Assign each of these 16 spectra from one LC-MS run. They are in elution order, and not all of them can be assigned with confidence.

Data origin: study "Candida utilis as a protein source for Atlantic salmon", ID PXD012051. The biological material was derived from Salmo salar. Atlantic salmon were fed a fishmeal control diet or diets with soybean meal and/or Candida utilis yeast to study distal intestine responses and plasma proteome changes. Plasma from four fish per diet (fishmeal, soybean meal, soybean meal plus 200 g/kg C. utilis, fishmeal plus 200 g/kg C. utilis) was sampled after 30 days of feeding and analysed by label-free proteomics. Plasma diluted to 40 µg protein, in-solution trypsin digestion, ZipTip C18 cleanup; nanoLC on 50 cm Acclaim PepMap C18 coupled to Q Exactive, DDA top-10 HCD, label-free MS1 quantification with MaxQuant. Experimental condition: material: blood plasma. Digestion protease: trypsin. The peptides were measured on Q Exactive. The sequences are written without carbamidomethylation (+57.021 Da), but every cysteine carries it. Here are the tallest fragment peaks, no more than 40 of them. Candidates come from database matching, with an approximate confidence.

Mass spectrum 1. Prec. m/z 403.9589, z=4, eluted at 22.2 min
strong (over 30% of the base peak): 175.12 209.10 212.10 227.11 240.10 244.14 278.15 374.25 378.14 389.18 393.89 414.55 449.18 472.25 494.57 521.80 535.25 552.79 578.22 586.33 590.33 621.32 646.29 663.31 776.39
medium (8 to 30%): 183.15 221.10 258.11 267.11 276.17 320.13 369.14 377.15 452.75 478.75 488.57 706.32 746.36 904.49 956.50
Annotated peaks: y2 +MK = 278.15; y4 +EQ = 535.25; y5 +Q = 663.31; y6 +I = 776.39; y7 +K = 904.49; y7++ = 452.75; y9++ +AE = 552.79; y10++ +H = 621.32; y10+++ = 414.55; y3-NH3 = 389.18; y5-NH3 = 646.29
Call: IQEHAEKIQEQMK via the M+1 peak 0.98
Matched intensity: 28%
Cleavages seen: 7 of 12
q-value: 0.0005

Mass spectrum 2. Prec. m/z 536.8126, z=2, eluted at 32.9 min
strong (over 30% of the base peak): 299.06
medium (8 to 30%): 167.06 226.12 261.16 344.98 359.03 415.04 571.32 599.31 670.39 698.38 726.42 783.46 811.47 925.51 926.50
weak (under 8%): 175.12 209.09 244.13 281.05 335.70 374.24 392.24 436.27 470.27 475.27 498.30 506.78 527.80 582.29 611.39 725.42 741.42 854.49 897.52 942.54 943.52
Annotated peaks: y2 +NK = 261.16; y3 +L = 374.24; y7++ = 436.27; b4 = 470.27; b5 +E = 599.31; b6 +V = 698.38; b7 +L = 811.47; b8 +N = 925.51; y2-NH3 = 244.13; y6-NH3 = 741.42; b5-NH3 = 582.29; a5 = 571.32; a6 = 670.39; a8 = 897.52; prec-NH3++ = 527.80; internal-LREV = 498.30
Call: AELREVLNK via the M+1 peak 0.99
Matched intensity: 36%
Cleavages seen: 6 of 8
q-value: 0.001

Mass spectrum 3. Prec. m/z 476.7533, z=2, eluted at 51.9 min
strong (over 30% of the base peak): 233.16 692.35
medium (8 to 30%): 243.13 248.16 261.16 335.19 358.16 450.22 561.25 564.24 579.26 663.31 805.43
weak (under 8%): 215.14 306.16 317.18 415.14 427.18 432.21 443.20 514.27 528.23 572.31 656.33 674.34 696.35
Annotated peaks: y2 +TK = 248.16; y3 +S = 335.19; y4 +D = 450.22; y5 +E = 579.26; y6 +L = 692.35; y7 +I = 805.43; b2 +FI = 261.16; y3-H2O = 317.18; y4-H2O = 432.21; y5-H2O = 561.25; y6-H2O = 674.34; a2 = 233.16; internal-LE-CO = 215.14; internal-LE = 243.13; internal-LED = 358.16
Call: FILEDSTK 0.99
Matched intensity: 89%
Cleavages seen: 6 of 7
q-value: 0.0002

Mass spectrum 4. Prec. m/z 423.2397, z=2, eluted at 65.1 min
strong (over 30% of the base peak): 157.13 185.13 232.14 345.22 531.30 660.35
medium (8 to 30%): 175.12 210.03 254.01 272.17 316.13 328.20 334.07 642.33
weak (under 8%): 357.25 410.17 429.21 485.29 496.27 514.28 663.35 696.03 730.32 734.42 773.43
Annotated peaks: y1 +R = 175.12; y3 +AV = 345.22; y6 +SNN = 660.35; b2 +AL = 185.13; y3-NH3 = 328.20; y6-H2O = 642.33; a2 = 157.13; internal-LSNN = 429.21
Call: ALSNNAVR via the M+1 peak 0.95
Matched intensity: 59%
Cleavages seen: 3 of 7
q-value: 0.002

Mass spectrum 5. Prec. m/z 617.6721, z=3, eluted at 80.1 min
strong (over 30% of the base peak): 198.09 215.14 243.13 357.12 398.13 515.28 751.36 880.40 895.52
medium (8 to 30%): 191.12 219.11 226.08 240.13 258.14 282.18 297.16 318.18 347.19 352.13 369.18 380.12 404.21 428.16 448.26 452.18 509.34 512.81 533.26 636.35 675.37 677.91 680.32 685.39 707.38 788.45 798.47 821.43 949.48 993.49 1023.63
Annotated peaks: y3 +AEK = 347.19; y5 +PA = 515.28; y5++ = 258.14; y7 +AV = 685.39; y8 +L = 798.47; y9 +P = 895.52; y9++ = 448.26; y10 +K = 1023.63; y13++ +AFI = 677.91; b3 +D[-18.0106]GA = 226.08; b5 +GD = 398.13; b5-H2O = 380.12; a3 = 198.09; internal-AF-CO = 191.12; internal-AF = 219.11; internal-PAA = 240.13; internal-PLA = 282.18; internal-VAF = 318.18; internal-PAAE = 369.18
Call: D[-18.0106]GAGDVAFIKPLAVPAAEK 0.70 / DGAGD[-18.0106]VAFIKPLAVPAAEK 0.15 / another sequence or form 0.15
Localization is not certain.

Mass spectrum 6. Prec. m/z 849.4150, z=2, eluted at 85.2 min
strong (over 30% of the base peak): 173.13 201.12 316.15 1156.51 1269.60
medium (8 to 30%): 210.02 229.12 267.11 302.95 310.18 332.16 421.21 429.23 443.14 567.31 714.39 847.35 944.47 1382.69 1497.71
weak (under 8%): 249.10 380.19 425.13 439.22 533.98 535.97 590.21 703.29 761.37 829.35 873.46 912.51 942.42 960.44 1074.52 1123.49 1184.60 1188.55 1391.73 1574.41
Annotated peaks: y2 +YK = 310.18; y3 +E = 439.22; y4 +K = 567.31; y5 +F = 714.39; y7 +TE = 944.47; y9 +D[-18.0106]D = 1156.51; y10 +L = 1269.60; y11 +L = 1382.69; y12 +D = 1497.71; b2 +SI = 201.12; b3 +D = 316.15; b4 +L = 429.23; y3-H2O = 421.21; a2 = 173.13; internal-ID = 229.12; internal-D[-18.0106]DTE = 443.14
Call: SIDLLD[-18.0106]DTEFKEYK 0.45 / SIDLLDD[-18.0106]TEFKEYK 0.45
Localization is not certain.

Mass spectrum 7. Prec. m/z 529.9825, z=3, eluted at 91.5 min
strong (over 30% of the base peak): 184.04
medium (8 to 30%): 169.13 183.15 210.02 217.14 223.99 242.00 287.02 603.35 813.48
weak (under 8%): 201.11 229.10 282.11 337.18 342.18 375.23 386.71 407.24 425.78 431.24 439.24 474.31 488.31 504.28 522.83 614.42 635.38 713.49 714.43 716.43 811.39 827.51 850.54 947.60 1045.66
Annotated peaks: y4 = 504.28; y5 +V = 603.35; y6 +I = 716.43; y7 +P = 813.48; y7++ = 407.24
Call: LFIRKDPIVITDR via the M+2 peak 0.80 / another sequence or form 0.20

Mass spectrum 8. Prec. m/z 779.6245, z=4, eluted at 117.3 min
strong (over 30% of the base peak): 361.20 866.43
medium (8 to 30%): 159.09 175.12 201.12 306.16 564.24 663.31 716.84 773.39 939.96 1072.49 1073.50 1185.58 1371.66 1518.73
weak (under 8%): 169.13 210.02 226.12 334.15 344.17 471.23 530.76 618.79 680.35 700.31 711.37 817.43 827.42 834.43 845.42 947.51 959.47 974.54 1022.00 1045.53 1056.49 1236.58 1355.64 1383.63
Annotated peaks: y1 +R = 175.12; y2 +W = 361.20; y8++ = 530.76; y12++ = 716.84; y13++ +I = 773.39; y14++ +W = 866.43; y15++ +F = 939.96; b4 = 471.23; b8 = 845.42; b9 +N = 959.47; b10 +N = 1073.50; b11 +Y = 1236.58; b11++ = 618.79; b12 +F = 1383.63; y2-NH3 = 344.17; b7-H2O = 680.35; b8-H2O = 827.42; b10-NH3 = 1056.49; a8 = 817.43; internal-LS = 201.12; internal-FW-CO = 306.16; internal-FW = 334.15; imm(W) = 159.09
Call: EANRIGGFNNYFWIGLSDRELEGDWR via the M+1 peak 0.90
Matched intensity: 70%
Cleavages seen: 11 of 25
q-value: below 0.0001

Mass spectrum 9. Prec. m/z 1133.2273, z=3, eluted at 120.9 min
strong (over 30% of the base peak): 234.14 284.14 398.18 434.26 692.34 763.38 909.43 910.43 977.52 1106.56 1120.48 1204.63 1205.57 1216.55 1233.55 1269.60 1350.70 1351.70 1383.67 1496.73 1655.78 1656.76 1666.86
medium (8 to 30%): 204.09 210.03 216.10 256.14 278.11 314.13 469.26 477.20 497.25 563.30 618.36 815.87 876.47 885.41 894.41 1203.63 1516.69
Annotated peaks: y2 +SK = 234.14; y4 +TV = 434.26; y5 +E = 563.30; y6 +E = 692.34; y7 +A = 763.38; y8 +I = 876.47; y9 +T = 977.52; y10 +E = 1106.56; y12 +NY = 1383.67; y15 +GLL = 1666.86; b2 +NT = 216.10; b9 = 1120.48; b10 +L = 1233.55; b12 +PW = 1516.69; b13++ +N = 815.87; b10-NH3 = 1216.55; b15-NH3++ = 885.41; internal-PW-CO = 256.14; internal-YN = 278.11; internal-PW = 284.14; internal-PWN = 398.18; internal-PWNV = 497.25
Call: NTNNNEYNRLPWNVGLLNYETIAEETVSK via the M+2 peak 0.98
Matched intensity: 60%
Cleavages seen: 15 of 28
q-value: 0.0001

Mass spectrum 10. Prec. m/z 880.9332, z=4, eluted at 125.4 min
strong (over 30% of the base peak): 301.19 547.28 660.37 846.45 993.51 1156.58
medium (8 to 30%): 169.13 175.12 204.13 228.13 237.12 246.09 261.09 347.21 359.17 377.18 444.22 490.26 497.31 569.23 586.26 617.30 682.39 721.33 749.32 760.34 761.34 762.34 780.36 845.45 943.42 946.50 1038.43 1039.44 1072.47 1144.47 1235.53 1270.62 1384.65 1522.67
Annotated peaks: y2 +GK = 204.13; y3 +P = 301.19; y5 +PV = 497.31; y7 +GQ = 682.39; y8 +Y = 845.45; y9 +T = 946.50; b2 +MN = 246.09; b3 +L = 359.17
Call: MNLADEISVVQEEYKVEVCATYTYGQPVPGK via the M+3 peak 0.90
Matched intensity: 18%
Cleavages seen: 8 of 30
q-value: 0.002

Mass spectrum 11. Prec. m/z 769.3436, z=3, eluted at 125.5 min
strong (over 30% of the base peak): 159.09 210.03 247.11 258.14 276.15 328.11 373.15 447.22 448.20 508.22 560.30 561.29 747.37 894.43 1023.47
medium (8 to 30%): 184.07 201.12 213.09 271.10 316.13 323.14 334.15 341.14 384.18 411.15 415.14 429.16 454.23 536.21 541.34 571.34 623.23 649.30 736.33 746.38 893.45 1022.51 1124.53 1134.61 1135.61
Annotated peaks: y2 +EK = 276.15; y4 +GN[+0.9840] = 448.20; y5 +L = 561.29; y6 +W = 747.37; y7 +F = 894.43; y8 +E = 1023.47; y2-H2O = 258.14; b3-H2O = 316.13; b4-H2O = 373.15; b5-H2O = 536.21; b6-H2O = 649.30; b7-H2O = 736.33; internal-LS = 201.12; internal-PD = 213.09; internal-PDD = 328.11; internal-FW = 334.15; internal-SPDD = 415.14; internal-PDDT = 429.16; imm(W) = 159.09
Call: EGFGYLSPDDTTEFWLGN[+0.9840]EK 0.90
Matched intensity: 57%
Cleavages seen: 6 of 19
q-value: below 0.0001

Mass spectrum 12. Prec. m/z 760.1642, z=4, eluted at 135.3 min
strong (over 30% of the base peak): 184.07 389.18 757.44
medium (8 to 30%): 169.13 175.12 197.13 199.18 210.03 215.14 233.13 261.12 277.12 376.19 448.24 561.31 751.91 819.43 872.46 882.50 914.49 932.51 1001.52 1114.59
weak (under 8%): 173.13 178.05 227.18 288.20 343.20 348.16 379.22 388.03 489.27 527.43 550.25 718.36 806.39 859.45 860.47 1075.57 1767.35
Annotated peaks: y1 +R = 175.12; y2 +L = 288.20; y3 +C = 448.24; y4 +L = 561.31; y6 +PV = 757.44; y6++ = 379.22; y7 +D = 872.46; y8 +E = 1001.52; y9 +L = 1114.59; b3 +IFD = 376.19; b4 +L = 489.27; internal-PV-CO = 169.13; internal-PV = 197.13; internal-LL-CO = 199.18; internal-LL = 227.18; internal-PY-CO = 233.13; internal-PY = 261.12; internal-PYQ = 389.18
Call: IFDLLPVKETTYIPYQLEDPVLCLR via the M+2 peak 0.90
Matched intensity: 64%
Cleavages seen: 10 of 24
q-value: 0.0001

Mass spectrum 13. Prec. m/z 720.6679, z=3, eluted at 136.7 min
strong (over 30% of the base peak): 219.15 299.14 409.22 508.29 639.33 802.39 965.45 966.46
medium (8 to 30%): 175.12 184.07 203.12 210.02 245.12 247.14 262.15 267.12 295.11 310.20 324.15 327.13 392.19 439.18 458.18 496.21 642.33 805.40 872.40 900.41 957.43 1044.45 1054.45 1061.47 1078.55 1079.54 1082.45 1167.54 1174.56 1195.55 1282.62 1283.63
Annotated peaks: y1 +R = 175.12; y2 +S = 262.15; y3 +F = 409.22; y4 +V = 508.29; y5 +M = 639.33; y6 +Y = 802.39; y7 +Y = 965.45; y10 +GFI = 1282.62; y15++ = 900.41; y16++ +N = 957.43; b2 +VF = 247.14; b10 = 1082.45; y2-NH3 = 245.12; y3-NH3 = 392.19; a2 = 219.15; a10 = 1054.45; internal-YM-CO = 267.12; internal-YM = 295.11; internal-YY-CO = 299.14; internal-YY = 327.13; internal-YYM = 458.18; y10 iso1 = 1283.63
Call: VFNGPPEDGFIYYMVFSR, carrying a sodium ion in place of a proton (+21.982 Da) at an undetermined site 0.90

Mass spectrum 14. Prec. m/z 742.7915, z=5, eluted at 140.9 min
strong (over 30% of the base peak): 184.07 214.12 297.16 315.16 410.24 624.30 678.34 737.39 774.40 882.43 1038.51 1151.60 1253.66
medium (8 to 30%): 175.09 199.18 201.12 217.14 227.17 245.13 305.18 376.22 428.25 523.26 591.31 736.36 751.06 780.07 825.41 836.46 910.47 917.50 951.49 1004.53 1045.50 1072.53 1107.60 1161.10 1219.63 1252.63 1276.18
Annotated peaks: y3 +SAK = 305.18; y4 +A = 376.22; y6 +SQ = 591.31; y7 +S = 678.34; y8 +F = 825.41; y9 +G = 882.43; y10 +Y = 1045.50; y10++ = 523.26; b2 +MI = 245.13; b22++ = 1219.63; b23++ +I = 1276.18; y2-NH3 = 201.12; y12-H2O = 1253.66; y20-NH3++ = 1038.51; b21-H2O++ = 1161.10; a2 = 217.14; internal-II-CO = 199.18; internal-II = 227.17
Call: MIVAETFKFIHN[+0.9840]ALAVEHQASVIIYGFSSQASAK via the M+1 peak 0.50 / MIVAETFKFIHNALAVEHQASVIIYGFSSQASAK via the M+2 peak 0.30 / MIVAETFKFIHNALAVEHQ[+0.9840]ASVIIYGFSSQASAK via the M+1 peak 0.10
Deamidation and a 13C precursor both add about 1 Da.

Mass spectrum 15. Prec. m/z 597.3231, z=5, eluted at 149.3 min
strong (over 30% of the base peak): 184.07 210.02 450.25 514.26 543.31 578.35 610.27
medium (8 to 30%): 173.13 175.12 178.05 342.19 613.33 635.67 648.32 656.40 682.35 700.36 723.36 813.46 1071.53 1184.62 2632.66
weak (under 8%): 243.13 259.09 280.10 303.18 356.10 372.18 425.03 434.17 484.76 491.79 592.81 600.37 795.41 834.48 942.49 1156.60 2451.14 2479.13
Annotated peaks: y1 +R = 175.12; y2 +Q = 303.18; y3 +F = 450.25; y4 +C = 610.27; y5 +L = 723.36; b4 = 514.26; b5 +V = 613.33; b6 +S = 700.36; b8 +LE = 942.49; b9 +E = 1071.53; b10 +L = 1184.62; b10++ = 592.81; b16+++ = 635.67; b6-H2O = 682.35; internal-LE = 243.13; internal-EE = 259.09; internal-LEE = 372.18
Call: RLEDVSLEELIQKVHDLLQLCFQR via the M+1 peak 0.95
Matched intensity: 45%
Cleavages seen: 12 of 23
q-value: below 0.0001

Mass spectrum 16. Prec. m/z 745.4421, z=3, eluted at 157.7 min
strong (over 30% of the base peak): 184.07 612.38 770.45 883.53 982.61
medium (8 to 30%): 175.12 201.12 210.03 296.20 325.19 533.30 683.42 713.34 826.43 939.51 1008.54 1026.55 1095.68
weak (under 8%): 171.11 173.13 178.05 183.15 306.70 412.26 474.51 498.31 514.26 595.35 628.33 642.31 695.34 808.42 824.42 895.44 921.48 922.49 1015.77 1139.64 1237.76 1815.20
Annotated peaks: y1 +R = 175.12; y5 = 612.38; y5++ = 306.70; y6 +A = 683.42; y7 +S = 770.45; y8 +L = 883.53; y9 +V = 982.61; y10 +L = 1095.68; b2 +LS = 201.12; b11 = 1026.55; b12 +L = 1139.64; y4-NH3 = 498.31; y5-NH3 = 595.35; b3-H2O = 296.20; b11-H2O = 1008.54; a2 = 173.13; internal-PNL = 325.19
Call: LSLPTLSDGAALLVLSAPNLLR 0.90
Matched intensity: 67%
Cleavages seen: 9 of 21
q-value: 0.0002